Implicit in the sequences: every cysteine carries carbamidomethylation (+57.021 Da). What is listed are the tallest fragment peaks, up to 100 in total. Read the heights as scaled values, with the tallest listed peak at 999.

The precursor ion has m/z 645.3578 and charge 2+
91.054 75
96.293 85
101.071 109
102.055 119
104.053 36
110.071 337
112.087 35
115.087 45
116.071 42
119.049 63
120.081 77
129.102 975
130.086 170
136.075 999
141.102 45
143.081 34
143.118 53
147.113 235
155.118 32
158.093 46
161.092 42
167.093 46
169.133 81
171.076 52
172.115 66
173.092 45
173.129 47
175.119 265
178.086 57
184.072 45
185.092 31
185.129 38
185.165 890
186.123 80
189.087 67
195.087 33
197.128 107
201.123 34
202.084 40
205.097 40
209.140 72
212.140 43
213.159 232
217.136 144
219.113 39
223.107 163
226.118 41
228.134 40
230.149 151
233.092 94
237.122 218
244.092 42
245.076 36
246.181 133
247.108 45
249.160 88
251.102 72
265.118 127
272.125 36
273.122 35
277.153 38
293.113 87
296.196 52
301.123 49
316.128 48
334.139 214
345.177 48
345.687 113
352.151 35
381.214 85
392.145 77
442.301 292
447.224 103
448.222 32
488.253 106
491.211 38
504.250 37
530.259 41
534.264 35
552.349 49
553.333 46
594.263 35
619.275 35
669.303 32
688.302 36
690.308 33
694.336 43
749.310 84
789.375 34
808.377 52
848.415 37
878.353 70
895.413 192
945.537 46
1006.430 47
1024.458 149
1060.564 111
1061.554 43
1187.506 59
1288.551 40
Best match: TKDQ[Deamidated]FVQPVVK
Confidence in the match: 0.60
Runners-up: TKDQFVQ[Deamidated]PVVK, 0.05; something unlisted, 0.35
Precursor neutral mass: 1288.701 Da
Interpreted peaks for the leading candidate: 129.102 (y1-H2O), 442.301 (y4), 147.113 (y1), 130.086 (y1-NH3), 230.149 (b2), 246.181 (y2), 1060.564 (y9), 101.071 (imm(Q)), 120.081 (imm(F)), 345.177 (b3), 945.537 (y8), 553.333 (y5-NH3), 212.140 (b2-H2O), 848.415 (b7)

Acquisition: Origin (species): Escherichia coli. Digestion of the proteins employed trypsin. The instrument in this experiment was Q Exactive; ions were fragmented by HCD.